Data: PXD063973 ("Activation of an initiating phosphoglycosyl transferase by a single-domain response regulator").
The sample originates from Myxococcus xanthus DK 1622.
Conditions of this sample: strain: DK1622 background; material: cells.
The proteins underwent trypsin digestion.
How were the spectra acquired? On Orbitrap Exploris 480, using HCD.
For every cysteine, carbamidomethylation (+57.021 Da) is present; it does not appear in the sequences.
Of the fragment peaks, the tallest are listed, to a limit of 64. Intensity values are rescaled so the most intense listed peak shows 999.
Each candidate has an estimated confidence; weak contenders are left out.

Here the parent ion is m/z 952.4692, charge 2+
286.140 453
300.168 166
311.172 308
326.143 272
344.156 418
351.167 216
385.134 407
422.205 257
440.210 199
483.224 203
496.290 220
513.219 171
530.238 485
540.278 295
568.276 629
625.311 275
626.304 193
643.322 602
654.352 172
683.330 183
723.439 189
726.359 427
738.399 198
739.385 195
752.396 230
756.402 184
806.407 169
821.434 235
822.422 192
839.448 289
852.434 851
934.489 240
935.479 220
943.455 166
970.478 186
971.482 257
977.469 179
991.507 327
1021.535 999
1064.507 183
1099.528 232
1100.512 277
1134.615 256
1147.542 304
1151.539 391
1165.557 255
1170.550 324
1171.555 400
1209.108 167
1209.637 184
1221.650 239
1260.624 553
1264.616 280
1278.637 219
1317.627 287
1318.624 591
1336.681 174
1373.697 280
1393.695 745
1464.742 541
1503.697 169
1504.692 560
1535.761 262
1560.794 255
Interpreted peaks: 1021.54 is y9 | 1134.62 is y10 | 1221.65 is y11 | 1336.68 is y12 | 1393.70 is y13 | 1464.74 is y14 | 1535.76 is y15 | 852.43 is y17^2+ | 440.21 is b5 | 568.28 is b7 | 351.17 is b4-18 | 422.21 is b5-18 | 540.28 is a7 | 943.46 is precursor-18^2+ | 311.17 is internal-APAA
Call: EAPAAAGDSLPVEFTGPFK (strong)
Mods: none; Theoretical neutral mass: 1902.9363 Da; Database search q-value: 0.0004; Source protein: Sigma-54 dependent transcriptional regulator, Fis family (MXAN_1345, Q1DCM1); Position in protein: 381-399; Taxon: Myxococcus xanthus; Precursor neutral mass: 1902.924 Da